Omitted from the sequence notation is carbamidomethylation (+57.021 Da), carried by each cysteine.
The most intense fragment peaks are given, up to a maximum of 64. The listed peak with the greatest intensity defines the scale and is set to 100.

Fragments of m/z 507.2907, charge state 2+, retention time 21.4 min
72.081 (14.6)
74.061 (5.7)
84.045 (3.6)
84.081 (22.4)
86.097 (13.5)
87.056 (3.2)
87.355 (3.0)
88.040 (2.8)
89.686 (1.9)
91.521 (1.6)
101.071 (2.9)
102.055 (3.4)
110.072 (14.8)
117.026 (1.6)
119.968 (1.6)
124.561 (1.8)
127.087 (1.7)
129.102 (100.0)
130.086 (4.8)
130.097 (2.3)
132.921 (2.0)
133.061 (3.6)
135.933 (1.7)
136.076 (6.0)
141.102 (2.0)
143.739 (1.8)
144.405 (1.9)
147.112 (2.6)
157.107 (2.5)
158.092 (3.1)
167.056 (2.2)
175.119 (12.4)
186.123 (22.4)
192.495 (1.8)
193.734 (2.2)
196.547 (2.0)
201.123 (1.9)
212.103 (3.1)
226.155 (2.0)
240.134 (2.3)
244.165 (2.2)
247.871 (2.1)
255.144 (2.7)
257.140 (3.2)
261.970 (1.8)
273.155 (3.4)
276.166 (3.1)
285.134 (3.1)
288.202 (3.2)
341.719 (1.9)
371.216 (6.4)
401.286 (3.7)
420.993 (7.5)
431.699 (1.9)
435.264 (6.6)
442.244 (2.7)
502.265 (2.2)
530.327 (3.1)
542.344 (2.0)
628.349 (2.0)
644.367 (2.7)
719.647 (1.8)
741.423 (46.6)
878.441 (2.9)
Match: SGKPNELLR
Assignment confidence: near certain
Elemental formula: C43H76N14O14
Calculated monoisotopic mass: 1012.5665 Da
Cleavages seen: 7 of 8
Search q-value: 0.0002
Source protein: Transketolase (TKT, A0A671VZ43)
Position in protein: 596-604
Species: Sparus aurata
Stretches of unproven order: S1-G2
Fragment assignments:
ion	m/z
Imm-E-H2O	84.045
Imm-K-NH3	84.081
Imm-L/I	86.097
Imm-N	87.056
Imm-E	102.055
y1-H2O	157.107
y1-NH3	158.092
y1	175.119
b3-H2O	255.144
b3	273.155
y2	288.202
y6 2+	371.216
y3	401.286
y7 2+	435.264
y4	530.327
y5	644.367
y6	741.423

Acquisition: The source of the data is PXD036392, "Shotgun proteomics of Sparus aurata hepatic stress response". Sample source (organism): Sparus aurata. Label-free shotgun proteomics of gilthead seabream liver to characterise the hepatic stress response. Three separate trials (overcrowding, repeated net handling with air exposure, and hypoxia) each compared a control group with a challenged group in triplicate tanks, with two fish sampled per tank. The sample: material: liver; trial: net handling; time: 45 days. Proteins were subjected to digestion with trypsin. The measurements were made on Q Exactive.